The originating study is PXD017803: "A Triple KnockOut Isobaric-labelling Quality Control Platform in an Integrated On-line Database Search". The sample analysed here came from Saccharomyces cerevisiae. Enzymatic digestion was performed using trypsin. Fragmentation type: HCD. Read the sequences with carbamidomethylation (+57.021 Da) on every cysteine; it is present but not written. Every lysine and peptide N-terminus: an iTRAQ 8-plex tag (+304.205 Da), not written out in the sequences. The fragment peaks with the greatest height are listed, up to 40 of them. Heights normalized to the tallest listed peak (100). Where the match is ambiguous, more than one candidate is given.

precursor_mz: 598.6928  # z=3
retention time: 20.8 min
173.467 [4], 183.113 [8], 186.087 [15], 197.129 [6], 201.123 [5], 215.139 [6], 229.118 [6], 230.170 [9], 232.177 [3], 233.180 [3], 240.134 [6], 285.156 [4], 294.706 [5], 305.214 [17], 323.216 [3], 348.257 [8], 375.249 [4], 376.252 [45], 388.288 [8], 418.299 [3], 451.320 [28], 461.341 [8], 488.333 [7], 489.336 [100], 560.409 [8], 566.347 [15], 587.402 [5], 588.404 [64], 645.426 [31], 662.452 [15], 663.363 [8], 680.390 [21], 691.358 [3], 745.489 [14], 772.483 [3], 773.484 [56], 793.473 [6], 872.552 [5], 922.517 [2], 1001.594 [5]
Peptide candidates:
#1 ALVGQVEINDK	99%
Formula: C65[13C]14H136N20[15N]2O24 | Calculated monoisotopic mass: 1793.0508 Da | Precursor mass error: +3.2 ppm | Share of listed intensity explained: 82% | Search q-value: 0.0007 | Organism: Saccharomyces cerevisiae | Neutral mass: 1793.057 Da | Order taken from the database: none
Ion assignments:
489.336 → b2
588.404 → b3
773.484 → b5
376.252 → b1
645.426 → b4
451.320 → y1
680.390 → y3
305.214 → tag ion
186.087 → int(GQ)
566.347 → y2
745.489 → a5
348.257 → a1
461.341 → a2
663.363 → y3-NH3
560.409 → a3
229.118 → int(VE)
793.473 → y4
872.552 → b6
201.123 → int(VE-CO)
1001.594 → b7
285.156 → int(VGQ)
922.517 → y5